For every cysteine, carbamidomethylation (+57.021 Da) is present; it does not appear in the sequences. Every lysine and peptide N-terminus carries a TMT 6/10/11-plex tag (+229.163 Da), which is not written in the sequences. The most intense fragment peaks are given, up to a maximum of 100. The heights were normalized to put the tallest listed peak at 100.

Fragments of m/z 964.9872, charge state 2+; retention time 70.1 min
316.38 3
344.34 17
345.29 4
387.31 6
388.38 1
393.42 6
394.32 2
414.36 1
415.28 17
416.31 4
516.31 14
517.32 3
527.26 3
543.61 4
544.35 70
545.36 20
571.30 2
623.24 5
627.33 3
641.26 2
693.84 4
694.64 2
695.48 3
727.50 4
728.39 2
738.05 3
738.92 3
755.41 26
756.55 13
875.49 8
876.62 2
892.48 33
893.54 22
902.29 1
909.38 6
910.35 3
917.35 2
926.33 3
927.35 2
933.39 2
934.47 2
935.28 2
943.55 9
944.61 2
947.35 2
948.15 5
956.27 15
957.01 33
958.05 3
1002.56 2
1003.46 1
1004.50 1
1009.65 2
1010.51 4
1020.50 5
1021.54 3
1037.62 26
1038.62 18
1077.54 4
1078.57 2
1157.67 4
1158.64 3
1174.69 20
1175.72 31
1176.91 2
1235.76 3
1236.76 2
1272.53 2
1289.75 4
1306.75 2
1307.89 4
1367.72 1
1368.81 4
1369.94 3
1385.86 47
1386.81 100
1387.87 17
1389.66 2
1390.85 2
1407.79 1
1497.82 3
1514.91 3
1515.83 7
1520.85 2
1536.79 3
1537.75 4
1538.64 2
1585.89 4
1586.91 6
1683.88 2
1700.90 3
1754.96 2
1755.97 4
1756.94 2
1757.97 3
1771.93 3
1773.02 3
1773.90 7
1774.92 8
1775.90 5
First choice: NAEPNPGQPTATEAFR [near certain]
Formula: C80[13C]4H130N23[15N]O28 | Calculated monoisotopic mass: 1927.9591 Da | Precursor error: +0.4 ppm | Intensity explained: 57% | Backbone bonds with an ion: 13 of 15 | Protein: E3 ubiquitin-protein ligase (PAPYR_5673, A0ABQ8UGX6) | Residues: 3891-3906 | Protein's organism: Paratrimastix pyriformis | Neutral mass: 1927.960 Da
Explained peaks:
393.42 y3
892.48 y8
1077.54 y10
1174.69 y11
1385.86 y13
1514.91 y14
1585.89 y15
344.34 b1
415.28 b2
544.35 b3
641.26 b4
755.41 b5
909.38 b7
1037.62 b8
1235.76 b10
1306.75 b11
1407.79 b12
1536.79 b13
1754.96 b15
875.49 y8-NH3
1157.67 y11-NH3
1368.81 y13-NH3
1497.82 y14-NH3
527.26 b3-NH3
1289.75 b11-NH3
316.38 a1
387.31 a2
516.31 a3
727.50 a5
1009.65 a8
956.27 parent-H2O²⁺
394.32 y3 isotope
416.31 b2 isotope
545.36 b3 isotope
756.55 b5 isotope
876.62 y8-NH3 isotope
893.54 y8 isotope
910.35 b7 isotope
1038.62 b8 isotope
1078.57 y10 isotope
1158.64 y11-NH3 isotope
1236.76 b10 isotope
1369.94 y13-NH3 isotope

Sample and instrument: The sample derives from Paratrimastix pyriformis. Recorded for this sample: material: cells; tmt channels: differential centrifugation subcellular fractions (LOPIT). The digest was prepared with trypsin. These are CID spectra acquired on Orbitrap Fusion. The fragment scans are low resolution (about ±0.5 m/z).